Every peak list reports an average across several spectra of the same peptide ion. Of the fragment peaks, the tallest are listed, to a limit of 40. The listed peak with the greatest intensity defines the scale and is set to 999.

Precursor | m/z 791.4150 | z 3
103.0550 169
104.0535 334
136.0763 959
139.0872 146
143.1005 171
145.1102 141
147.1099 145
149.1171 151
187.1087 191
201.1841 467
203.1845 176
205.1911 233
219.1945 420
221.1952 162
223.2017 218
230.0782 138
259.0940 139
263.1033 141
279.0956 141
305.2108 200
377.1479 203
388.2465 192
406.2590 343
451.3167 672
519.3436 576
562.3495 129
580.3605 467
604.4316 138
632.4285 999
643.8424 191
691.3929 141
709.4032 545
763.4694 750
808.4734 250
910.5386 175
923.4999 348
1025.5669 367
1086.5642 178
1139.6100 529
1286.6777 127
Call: [+304.2054]-TLLMFDNFYDVEEK[+304.2054]
Match confidence: 99%
Competing matches: nothing close
Modifications: an iTRAQ 8-plex tag on the N-terminus and an iTRAQ 8-plex tag on K14
Cleavages seen: 13 of 13
Source protein: Aconitate hydratase B (acnB, P36683)
Protein positions: 122-135
Marked peaks: 451.32 y1, 580.36 y2, 709.40 y3, 808.47 y4, 923.50 y5, 1086.56 y6, 406.26 b1, 519.34 b2, 632.43 b3, 763.47 b4, 910.54 b5, 1025.57 b6, 1139.61 b7, 1286.68 b8, 562.35 y2-H2O, 691.39 y3-H2O, 604.43 a3, 230.08 internal DN, 259.09 internal EE, 263.10 internal FD, 279.10 internal YD, 377.15 internal FDN, 104.05 Imm-M, 136.08 Imm-Y, 305.21 cleaved tag

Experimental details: Sample species: Escherichia coli. For these spectra the fragmentation method was HCD.